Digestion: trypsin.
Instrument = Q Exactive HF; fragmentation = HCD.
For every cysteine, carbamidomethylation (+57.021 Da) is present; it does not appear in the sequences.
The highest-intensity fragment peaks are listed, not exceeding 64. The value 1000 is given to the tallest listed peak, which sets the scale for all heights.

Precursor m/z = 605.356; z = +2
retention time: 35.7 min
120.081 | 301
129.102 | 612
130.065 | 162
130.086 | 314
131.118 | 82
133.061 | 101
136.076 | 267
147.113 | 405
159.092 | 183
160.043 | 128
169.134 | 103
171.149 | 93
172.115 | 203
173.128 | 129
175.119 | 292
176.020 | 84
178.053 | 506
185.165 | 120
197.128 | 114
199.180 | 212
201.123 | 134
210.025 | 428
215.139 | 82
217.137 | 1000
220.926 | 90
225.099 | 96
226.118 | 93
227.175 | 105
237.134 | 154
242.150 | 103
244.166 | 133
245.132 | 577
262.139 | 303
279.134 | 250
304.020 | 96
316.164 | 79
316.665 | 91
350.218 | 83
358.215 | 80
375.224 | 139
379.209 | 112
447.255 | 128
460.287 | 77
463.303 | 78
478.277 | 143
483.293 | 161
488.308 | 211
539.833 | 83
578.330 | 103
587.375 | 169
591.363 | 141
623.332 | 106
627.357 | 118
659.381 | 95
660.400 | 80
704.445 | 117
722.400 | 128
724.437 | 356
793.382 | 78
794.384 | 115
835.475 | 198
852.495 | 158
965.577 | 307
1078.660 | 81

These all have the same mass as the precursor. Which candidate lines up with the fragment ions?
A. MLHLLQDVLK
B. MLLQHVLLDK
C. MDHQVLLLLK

B
b and y ions matched in the spectrum: 7 for A, 15 for B and 3 for C.

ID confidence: firm
Explained peaks: y1-18 at 129.102, y1-17 at 130.086, y1 at 147.113, LL-28 internal at 199.180, a2 at 217.137, LL internal at 227.175, HV internal at 237.134, LQ internal at 242.150, b2 at 245.132, y2 at 262.139, HVL internal at 350.218, b3 at 358.215, y3 at 375.224, LQH internal at 379.209, HVLL internal at 463.303, LQHV internal at 478.277, y8(2+) at 483.293, y4 at 488.308, y9(2+) at 539.833, y5 at 587.375, b5 at 623.332, b6 at 722.400, y6 at 724.437, y7 at 852.495, y8 at 965.577, y9 at 1078.660